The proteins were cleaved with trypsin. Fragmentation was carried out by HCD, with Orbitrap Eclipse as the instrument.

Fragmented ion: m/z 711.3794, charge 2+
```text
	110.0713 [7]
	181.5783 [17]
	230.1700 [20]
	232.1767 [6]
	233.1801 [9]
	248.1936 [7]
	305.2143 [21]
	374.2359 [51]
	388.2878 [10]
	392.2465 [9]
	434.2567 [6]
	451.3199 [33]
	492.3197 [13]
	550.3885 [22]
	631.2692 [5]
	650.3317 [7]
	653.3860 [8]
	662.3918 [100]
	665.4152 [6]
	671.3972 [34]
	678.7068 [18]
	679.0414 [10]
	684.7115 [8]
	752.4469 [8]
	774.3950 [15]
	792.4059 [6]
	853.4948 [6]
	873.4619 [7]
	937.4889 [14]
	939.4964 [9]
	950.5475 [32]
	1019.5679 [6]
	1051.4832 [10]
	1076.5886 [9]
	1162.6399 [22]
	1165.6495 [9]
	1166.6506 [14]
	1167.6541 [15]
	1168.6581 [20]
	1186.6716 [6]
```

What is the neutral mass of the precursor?
Using (m/z − 1.00728) × 2, the mass is 1420.744 Da.

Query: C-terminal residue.
Lysine [K].

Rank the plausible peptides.
1) [+304.2071]-S[+79.9663]PTSDVK[+304.2071] - firm

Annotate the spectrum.
305.2143: tag ion; 451.3199: y1; 550.3885: y2; 662.3918: precursor-H3PO4^2+; 665.4152: y3; 752.4469: y4; 774.3950: b5-H3PO4; 853.4948: y5; 873.4619: b6-H3PO4; 950.5475: y6

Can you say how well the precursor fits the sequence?
-1.2 ppm, based on a calculated m/z of 711.3803.

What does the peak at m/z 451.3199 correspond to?
The identity of the m/z 451.3199 peak is y1: the last residue (K), charge 1+.